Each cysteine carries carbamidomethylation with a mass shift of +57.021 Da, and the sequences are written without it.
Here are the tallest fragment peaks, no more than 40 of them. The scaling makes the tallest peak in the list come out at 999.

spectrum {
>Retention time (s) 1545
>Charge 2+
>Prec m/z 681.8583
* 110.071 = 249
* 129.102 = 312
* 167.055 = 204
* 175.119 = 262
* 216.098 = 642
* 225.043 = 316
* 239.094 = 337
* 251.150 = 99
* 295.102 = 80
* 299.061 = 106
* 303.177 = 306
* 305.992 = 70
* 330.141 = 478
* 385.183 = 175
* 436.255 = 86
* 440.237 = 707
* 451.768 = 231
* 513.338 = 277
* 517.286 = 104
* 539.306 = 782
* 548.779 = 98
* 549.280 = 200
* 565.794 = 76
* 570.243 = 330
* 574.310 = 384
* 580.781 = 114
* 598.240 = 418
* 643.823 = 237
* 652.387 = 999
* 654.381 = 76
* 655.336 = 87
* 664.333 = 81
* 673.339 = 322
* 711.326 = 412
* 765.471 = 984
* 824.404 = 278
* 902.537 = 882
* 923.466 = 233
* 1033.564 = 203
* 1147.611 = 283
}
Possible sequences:
#1 SQNMHLIVHQR, firm
Elemental formula: C57H95N21O16S; Calculated mass: 1361.6986 Da; Intensity explained: 77%; Bonds covered: 9 of 10; Protein's organism: Homo sapiens; Measured neutral mass: 1361.702 Da; Residues the ladder does not order: S1-Q2
Assigned peaks:
mz,ion
110.071,H immonium
175.119,y1+
216.098,b2+
251.150,internal HL
303.177,y2+
330.141,b3+
440.237,y3+
451.768,y7++
517.286,y8++
539.306,y4+
565.794,y9-NH3++
570.243,a5+
574.310,y9++
598.240,b5+
652.387,y5+
673.339,parent-NH3++
711.326,b6+
765.471,y6+
824.404,b7+
902.537,y7+
923.466,b8+
1033.564,y8+
1147.611,y9+

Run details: Sample organism: Homo sapiens. Tandem mass spectra were obtained by HCD.